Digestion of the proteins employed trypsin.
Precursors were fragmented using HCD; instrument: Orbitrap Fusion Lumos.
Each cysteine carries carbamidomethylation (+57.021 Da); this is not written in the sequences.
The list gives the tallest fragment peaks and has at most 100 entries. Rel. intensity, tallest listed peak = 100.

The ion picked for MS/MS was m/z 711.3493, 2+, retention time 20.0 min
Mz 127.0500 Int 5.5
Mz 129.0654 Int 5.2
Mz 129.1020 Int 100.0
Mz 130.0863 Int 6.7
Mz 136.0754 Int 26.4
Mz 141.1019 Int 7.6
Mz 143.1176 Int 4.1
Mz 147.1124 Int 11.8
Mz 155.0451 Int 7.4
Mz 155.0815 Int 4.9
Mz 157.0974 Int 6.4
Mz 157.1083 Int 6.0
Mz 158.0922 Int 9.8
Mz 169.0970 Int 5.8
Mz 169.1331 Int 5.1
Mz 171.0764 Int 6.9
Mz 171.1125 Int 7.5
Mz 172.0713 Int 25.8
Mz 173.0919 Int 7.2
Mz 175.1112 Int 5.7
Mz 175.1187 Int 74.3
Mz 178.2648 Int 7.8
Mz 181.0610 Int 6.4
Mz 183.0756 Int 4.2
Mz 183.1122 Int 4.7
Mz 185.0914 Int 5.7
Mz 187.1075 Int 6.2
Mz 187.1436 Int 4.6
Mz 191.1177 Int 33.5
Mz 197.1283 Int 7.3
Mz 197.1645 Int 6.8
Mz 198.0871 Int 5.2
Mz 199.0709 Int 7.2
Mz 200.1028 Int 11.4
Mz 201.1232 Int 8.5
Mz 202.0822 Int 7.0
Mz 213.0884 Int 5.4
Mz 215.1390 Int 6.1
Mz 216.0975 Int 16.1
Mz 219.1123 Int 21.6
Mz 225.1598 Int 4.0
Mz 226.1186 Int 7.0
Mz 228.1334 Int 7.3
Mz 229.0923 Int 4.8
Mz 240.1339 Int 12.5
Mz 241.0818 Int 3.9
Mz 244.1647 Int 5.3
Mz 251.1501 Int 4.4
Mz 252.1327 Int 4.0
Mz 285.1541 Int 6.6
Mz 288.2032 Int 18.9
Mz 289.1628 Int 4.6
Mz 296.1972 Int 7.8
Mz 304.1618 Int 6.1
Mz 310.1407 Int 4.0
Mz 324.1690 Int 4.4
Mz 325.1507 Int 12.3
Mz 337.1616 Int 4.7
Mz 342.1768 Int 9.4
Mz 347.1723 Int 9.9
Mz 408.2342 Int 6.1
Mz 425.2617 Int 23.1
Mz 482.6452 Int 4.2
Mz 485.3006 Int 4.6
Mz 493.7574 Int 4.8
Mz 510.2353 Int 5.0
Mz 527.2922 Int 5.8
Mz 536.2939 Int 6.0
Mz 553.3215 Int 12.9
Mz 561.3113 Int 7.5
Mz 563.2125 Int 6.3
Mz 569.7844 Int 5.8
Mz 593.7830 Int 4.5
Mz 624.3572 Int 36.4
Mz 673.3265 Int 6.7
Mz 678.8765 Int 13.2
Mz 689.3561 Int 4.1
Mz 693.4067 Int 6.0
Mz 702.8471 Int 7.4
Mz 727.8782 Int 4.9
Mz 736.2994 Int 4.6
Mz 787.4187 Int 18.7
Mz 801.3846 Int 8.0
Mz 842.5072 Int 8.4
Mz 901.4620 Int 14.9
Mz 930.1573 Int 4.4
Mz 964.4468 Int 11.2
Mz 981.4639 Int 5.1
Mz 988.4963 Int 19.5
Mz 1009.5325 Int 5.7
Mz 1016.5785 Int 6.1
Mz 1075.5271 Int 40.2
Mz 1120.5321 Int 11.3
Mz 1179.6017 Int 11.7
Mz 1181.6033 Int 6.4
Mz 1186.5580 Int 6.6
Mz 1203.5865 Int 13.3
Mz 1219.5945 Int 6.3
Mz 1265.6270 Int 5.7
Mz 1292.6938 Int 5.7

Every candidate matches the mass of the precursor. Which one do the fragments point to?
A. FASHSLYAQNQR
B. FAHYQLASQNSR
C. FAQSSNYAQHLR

C.

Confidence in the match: near certain, 99%
Peaks accounted for:
m/z 136.0754: immonium Y
m/z 157.1083: y1-H2O
m/z 158.0922: y1-NH3
m/z 175.1187: y1
m/z 191.1177: a2
m/z 219.1123: b2
m/z 288.2032: y2
m/z 337.1616: internal-AQH
m/z 347.1723: b3
m/z 408.2342: y3-NH3
m/z 425.2617: y3
m/z 536.2939: y4-NH3
m/z 553.3215: y4
m/z 593.7830: y10-NH3(2+)
m/z 624.3572: y5
m/z 787.4187: y6
m/z 901.4620: y7
m/z 988.4963: y8
m/z 1075.5271: y9
m/z 1186.5580: y10-NH3
m/z 1203.5865: y10